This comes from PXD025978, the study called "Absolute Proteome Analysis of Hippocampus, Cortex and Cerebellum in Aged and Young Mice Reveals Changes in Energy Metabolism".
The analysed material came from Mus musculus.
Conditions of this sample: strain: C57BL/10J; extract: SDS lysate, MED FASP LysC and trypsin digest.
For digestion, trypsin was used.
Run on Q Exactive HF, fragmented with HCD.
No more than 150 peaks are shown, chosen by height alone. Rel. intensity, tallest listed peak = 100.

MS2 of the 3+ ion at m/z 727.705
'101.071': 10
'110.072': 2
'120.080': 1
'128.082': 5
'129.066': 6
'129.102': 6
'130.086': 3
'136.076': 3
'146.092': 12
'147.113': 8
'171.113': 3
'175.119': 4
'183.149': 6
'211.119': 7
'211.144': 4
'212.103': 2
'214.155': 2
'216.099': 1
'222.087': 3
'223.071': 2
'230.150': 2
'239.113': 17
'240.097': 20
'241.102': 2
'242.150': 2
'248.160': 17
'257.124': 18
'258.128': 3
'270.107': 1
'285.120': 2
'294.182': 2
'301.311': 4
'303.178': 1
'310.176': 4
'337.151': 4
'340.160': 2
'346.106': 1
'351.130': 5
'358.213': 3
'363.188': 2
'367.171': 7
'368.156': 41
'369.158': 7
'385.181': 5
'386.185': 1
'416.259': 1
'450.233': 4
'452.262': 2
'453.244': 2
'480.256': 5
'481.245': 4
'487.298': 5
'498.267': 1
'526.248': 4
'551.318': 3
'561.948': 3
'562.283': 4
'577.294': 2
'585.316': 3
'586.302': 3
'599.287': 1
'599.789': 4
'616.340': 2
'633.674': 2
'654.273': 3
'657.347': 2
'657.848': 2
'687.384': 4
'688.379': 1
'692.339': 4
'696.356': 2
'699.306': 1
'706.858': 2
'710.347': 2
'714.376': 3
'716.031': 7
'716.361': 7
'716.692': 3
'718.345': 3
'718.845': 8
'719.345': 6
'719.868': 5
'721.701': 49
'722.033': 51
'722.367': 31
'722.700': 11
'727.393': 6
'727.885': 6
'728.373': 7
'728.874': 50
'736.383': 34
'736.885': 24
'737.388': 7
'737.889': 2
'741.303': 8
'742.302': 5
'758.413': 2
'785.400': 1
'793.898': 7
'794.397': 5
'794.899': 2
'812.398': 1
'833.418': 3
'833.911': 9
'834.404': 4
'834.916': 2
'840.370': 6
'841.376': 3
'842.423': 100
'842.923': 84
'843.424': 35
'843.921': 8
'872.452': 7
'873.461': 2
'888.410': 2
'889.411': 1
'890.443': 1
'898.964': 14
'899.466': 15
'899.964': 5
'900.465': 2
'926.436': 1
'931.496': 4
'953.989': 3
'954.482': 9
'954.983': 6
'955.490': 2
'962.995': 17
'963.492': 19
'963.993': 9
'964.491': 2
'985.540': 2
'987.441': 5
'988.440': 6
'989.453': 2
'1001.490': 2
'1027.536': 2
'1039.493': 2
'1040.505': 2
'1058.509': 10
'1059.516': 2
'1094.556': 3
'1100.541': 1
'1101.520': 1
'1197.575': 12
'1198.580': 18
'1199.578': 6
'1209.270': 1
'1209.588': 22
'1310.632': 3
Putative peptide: QQQLPDGTGRDLNAAEALQR
ID confidence: almost certain, 99%
Modifications: none
Elemental formula: C89H149N31O33
Calculated monoisotopic mass: 2180.0934 Da
Explained intensity: 65%
Backbone bonds with an ion: 15 of 19
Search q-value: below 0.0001
Peak assignments: 101.071 is a1, 175.119 is y1, 183.149 is LP-CO internal, 211.144 is LP internal, 214.155 is QL-CO internal, 216.099 is GTG internal, 239.113 is b2-H2O, 240.097 is b2-NH3, 241.102 is b2-NH3 M+1, 242.150 is QL internal, 257.124 is b2, 258.128 is b2 M+1, 270.107 is PDG internal, 303.178 is y2, 367.171 is b3-H2O, 368.156 is b3-NH3, 369.158 is b3-NH3 M+1, 385.181 is b3, 386.185 is b3 M+1, 416.259 is y3, 480.256 is b4-H2O, 487.298 is y4, 498.267 is b4, 616.340 is y5, 657.347 is y12 2+, 657.848 is y12 2+ M+1, 687.384 is y6, 692.339 is b6-H2O, 710.347 is b6, 721.701 is p-H2O 3+, 722.033 is p-H2O 3+ M+1, 722.367 is p-H2O 3+ M+2, 722.700 is p-H2O 3+ M+3, 736.383 is y14 2+, 736.885 is y14 2+ M+1, 737.388 is y14 2+ M+2, 737.889 is y14 2+ M+3, 758.413 is y7, 793.898 is y15 2+, 794.397 is y15 2+ M+1, 794.899 is y15 2+ M+2, 833.418 is y16-H2O 2+, 833.911 is y16-NH3 2+, 842.423 is y16 2+, 842.923 is y16 2+ M+1, 843.424 is y16 2+ M+2, 843.921 is y16 2+ M+3, 872.452 is y8, 873.461 is y8 M+1, 898.964 is y17 2+, 899.466 is y17 2+ M+1, 899.964 is y17 2+ M+2, 900.465 is y17 2+ M+3, 953.989 is y18-H2O 2+, 954.482 is y18-NH3 2+, 954.983 is y18-NH3 2+ M+1, 955.490 is y18-NH3 2+ M+2, 962.995 is y18 2+, 963.492 is y18 2+ M+1, 963.993 is y18 2+ M+2, 964.491 is y18 2+ M+3, 985.540 is y9